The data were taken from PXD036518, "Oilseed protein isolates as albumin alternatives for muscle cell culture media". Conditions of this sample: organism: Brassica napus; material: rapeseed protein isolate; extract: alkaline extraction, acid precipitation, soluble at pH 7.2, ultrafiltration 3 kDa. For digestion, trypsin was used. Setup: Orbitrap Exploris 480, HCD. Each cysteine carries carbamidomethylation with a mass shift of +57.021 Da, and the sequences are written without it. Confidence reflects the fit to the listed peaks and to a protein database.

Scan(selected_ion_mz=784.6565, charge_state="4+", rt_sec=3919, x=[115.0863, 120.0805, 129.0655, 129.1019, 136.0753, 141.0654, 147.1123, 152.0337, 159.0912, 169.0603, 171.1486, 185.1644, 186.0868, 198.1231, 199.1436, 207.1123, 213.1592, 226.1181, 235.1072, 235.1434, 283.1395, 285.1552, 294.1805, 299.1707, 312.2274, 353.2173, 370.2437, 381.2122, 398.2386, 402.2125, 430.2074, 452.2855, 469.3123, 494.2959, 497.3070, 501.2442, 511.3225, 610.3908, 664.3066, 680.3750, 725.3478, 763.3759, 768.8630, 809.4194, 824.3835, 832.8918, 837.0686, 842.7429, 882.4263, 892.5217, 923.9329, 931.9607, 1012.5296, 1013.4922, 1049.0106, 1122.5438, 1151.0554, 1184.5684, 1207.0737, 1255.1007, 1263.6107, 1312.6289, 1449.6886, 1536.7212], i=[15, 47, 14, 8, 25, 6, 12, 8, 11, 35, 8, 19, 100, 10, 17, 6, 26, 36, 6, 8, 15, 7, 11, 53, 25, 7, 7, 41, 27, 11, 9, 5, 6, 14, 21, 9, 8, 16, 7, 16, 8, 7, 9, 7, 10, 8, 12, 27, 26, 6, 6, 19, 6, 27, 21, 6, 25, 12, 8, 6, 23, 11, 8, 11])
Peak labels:
186.0868: b2
299.1707: b3
120.0805: imm(F)
381.2122: y3
226.1181: int(PQ)
169.0603: b2-17
842.7429: y21^3+
398.2386: b4
1013.4922: y16^2+
213.1592: int(LV)
882.4263: y14^2+
136.0753: imm(Y)
1151.0554: y19^2+
312.2274: int(LVV)
1263.6107: y21^2+
1049.0106: y17^2+
497.3070: b5
931.9607: y15^2+
185.1644: int(LV-28)
199.1436: int(VV)
680.3750: y5
610.3908: b6
283.1395: int(PQG)
494.2959: y4
1184.5684: y9
147.1123: y1
294.1805: y2
1536.7212: y12
159.0912: imm(W)
1312.6289: y10
198.1231: int(PQ-28)
824.3835: y13-17^2+
501.2442: int(PQGFA)
430.2074: int(PQGF)
768.8630: y12^2+
1449.6886: y11
171.1486: int(VV-28)
832.8918: y13^2+
129.1019: y1-18
725.3478: y11^2+
370.2437: a4
809.4194: y6
664.3066: int(PQGFAY)
235.1072: int(AY)
207.1123: int(AY-28)
892.5217: b9
1255.1007: y21-17^2+
469.3123: a5
1122.5438: y18^2+
Interpretation: GQLVVIPQGFAYVVQSHQNNFEWISFK [secure, 99%]
Modified residues: none | Calculated monoisotopic mass: 3134.5978 Da | Share of listed intensity explained: 88% | Backbone bonds with an ion: 22 of 26 | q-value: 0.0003 | Neutral mass: 3134.597 Da | Order taken from the database: G1-Q2, P7-Q8, N19-F21